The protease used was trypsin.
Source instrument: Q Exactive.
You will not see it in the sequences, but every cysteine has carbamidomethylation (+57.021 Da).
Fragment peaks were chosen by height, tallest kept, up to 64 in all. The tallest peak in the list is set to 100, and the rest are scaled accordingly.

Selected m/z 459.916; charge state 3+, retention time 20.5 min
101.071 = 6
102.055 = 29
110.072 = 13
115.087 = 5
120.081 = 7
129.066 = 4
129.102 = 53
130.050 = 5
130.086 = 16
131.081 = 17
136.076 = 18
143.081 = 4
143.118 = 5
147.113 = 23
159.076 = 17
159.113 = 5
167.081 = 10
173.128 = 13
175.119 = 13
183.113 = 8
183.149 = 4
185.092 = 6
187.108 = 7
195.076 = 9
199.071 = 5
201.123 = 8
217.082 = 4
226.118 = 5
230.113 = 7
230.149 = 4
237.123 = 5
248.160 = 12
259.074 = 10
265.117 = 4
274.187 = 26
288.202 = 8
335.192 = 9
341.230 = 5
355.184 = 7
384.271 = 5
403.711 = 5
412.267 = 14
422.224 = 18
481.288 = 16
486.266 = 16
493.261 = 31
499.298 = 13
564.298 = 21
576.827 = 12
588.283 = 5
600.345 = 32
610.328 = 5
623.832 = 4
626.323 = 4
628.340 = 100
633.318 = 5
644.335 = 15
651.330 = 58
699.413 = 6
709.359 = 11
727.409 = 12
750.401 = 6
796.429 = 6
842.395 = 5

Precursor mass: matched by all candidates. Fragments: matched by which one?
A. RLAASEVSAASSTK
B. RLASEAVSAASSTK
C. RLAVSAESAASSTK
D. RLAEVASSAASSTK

Pick A, RLAASEVSAASSTK. Matched b and y ion counts: 13 for A, 11 for B, 9 for C and 9 for D.

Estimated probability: 0.99
What each peak is: 102.055 = immonium E, 115.087 = AA-CO internal, 129.102 = y(1)-H2O+, 130.086 = y(1)-NH3+, 131.081 = AS-CO internal, 143.081 = AA internal, 147.113 = y(1)+, 159.076 = AS internal, 159.113 = VS-CO internal, 187.108 = VS internal, 199.071 = SE-H2O internal, 217.082 = SE internal, 230.113 = AAS internal, 230.149 = y(2)-H2O+, 248.160 = y(2)+, 335.192 = y(3)+, 341.230 = b(3)+, 384.271 = a(4)+, 412.267 = b(4)+, 422.224 = y(4)+, 481.288 = b(5)-H2O+, 493.261 = y(5)+, 499.298 = b(5)+, 564.298 = y(6)+, 600.345 = a(6)+, 610.328 = b(6)-H2O+, 628.340 = b(6)+, 633.318 = y(7)-H2O+, 651.330 = y(7)+, 699.413 = a(7)+, 727.409 = b(7)+, 750.401 = y(8)+, 796.429 = b(8)-H2O+